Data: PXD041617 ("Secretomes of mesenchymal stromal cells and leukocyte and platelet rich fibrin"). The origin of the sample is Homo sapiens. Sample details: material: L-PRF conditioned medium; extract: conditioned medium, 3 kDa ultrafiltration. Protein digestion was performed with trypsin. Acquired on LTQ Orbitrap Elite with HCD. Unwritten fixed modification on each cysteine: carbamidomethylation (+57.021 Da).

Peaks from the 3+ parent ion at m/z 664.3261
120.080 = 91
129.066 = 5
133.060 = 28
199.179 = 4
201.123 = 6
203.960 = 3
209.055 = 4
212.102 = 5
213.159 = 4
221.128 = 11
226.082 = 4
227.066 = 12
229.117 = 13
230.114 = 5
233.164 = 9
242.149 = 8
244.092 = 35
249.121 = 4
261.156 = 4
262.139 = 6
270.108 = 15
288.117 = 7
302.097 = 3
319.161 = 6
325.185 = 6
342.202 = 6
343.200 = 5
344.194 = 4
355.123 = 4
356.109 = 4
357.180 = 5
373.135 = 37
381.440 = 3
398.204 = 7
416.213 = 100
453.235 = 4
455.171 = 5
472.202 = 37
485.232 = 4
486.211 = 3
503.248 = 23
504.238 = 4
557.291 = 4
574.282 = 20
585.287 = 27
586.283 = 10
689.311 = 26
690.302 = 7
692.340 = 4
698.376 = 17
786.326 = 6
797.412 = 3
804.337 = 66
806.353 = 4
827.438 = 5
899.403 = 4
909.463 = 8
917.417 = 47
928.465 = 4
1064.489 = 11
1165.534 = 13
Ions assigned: 262.139: y2 +DK, 319.161: y3 +G, 416.213: y4 +P, 503.248: y5 +S, 574.282: y6 +A, 689.311: y7 +D, 804.337: y8 +D, 917.417: y9 +L, 1064.489: y10 +F, 1165.534: y11 +T, 244.092: b2 +DQ, 373.135: b3 +E, 472.202: b4 +V, 585.287: b5 +L, 698.376: b6 +L, 398.204: y4-H2O, 485.232: y5-H2O, 786.326: y8-H2O, 899.403: y9-H2O, 226.082: b2-H2O, 227.066: b2-NH3, 355.123: b3-H2O, 356.109: b3-NH3, 909.463: b8-H2O, 557.291: a5, 201.123: int(EV-CO), 212.102: int(QT-H2O), 213.159: int(VL), 221.128: int(TF-CO), 229.117: int(EV), 230.114: int(QT), 242.149: int(LQ), 249.121: int(TF), 270.108: int(PGD), 302.097: int(DDA), 325.185: int(LQT-H2O), 342.202: int(EVL), 343.200: int(LQT), 120.080: imm F
Shortlist: {"DQEVLLQTFLDDASPGDK": 0.99}
Mods: none
Elemental formula: C86H135N21O33
Calculated monoisotopic mass: 1989.9531 Da
Mass error: +1.7 ppm
Source protein: Apolipoprotein B-100 (APOB, P04114)
Location: 540-557
Taxon: Homo sapiens
Precursor neutral mass: 1989.956 Da
Order not shown by the fragments: D1-Q2, D17-K18